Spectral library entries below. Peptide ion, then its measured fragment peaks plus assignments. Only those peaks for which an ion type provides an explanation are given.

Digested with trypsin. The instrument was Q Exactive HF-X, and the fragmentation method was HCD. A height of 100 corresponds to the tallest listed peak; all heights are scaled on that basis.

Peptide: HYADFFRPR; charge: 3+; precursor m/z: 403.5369
110.07,100 [immonium H]  112.09,3 [immonium R-NH3]  120.08,32 [immonium F]  136.08,25 [immonium Y]  158.09,3 [y(1)-NH3]  175.12,22 [y(1)]  187.07,1 [AD internal]  207.11,7 [YA-CO internal]
235.11,6 [YA internal]  255.15,2 [y(2)-NH3]  272.17,9 [y(2)]  273.13,13 [a(2)]  288.17,2 [y(4)(2+)]  301.13,10 [b(2)]  350.13,4 [YAD internal]  353.19,1 [y(5)-NH3(2+)]
354.16,2 [b(3)-H2O]  361.71,39 [y(5)(2+)]  411.24,4 [y(3)-NH3]  419.22,3 [y(6)(2+)]  454.74,24 [y(7)(2+)]  487.19,6 [b(4)]  536.27,45 [y(8)(2+)]  558.31,8 [y(4)-NH3]
634.26,2 [b(5)]  705.38,3 [y(5)-NH3]  820.40,3 [y(6)-NH3]  891.44,3 [y(7)-NH3]
Certainty: almost certain, 99%